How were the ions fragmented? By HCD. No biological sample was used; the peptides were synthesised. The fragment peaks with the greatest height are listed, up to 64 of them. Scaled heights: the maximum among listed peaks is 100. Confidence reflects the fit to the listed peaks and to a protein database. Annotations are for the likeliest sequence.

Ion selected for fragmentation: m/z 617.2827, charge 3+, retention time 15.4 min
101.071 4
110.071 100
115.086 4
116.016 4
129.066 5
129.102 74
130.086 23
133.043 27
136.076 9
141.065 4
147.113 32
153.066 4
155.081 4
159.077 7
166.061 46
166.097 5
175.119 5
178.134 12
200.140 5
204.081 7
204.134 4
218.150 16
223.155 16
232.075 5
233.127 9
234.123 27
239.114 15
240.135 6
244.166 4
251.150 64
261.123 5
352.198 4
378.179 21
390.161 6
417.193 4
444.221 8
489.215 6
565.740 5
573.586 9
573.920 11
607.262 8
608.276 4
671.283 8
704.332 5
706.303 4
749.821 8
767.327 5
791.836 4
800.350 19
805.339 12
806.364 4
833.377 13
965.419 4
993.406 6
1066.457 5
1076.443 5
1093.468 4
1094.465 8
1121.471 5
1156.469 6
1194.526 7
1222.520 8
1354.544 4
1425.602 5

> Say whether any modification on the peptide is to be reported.
Yes, namely carbamidomethylation on C10 and carbamidomethylation on C13.

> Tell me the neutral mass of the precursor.
That works out to 1848.826 Da: (m/z − 1.00728) × 3.

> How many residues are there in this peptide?
15 residues.

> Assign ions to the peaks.
147.113: y1 +K
218.150: y2 +A
378.179: y3 +C[+57.0215]
1156.469: y9
749.821: y12^2 +GER
800.350: y13^2 +T
251.150: b2 +IH
352.198: b3 +T
129.102: y1-H2O
130.086: y1-NH3
200.140: y2-H2O
489.215: y4-NH3
791.836: y13-NH3^2
223.155: a2
141.065: int. TG-H2O
159.077: int. TG
204.081: int. C[+57.0215]A-CO
232.075: int. C[+57.0215]A
233.127: int. PY-CO
239.114: int. HT
261.123: int. PY
444.221: int. TGER
101.071: Imm-Q
110.071: Imm-H
133.043: Imm-C(cam)
136.076: Imm-Y

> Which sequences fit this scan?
{"IHTGERPYEC[+57.0215]TQC[+57.0215]AK": "99%"}

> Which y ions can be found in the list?
y1, y2, y3, y9, y12 and y13.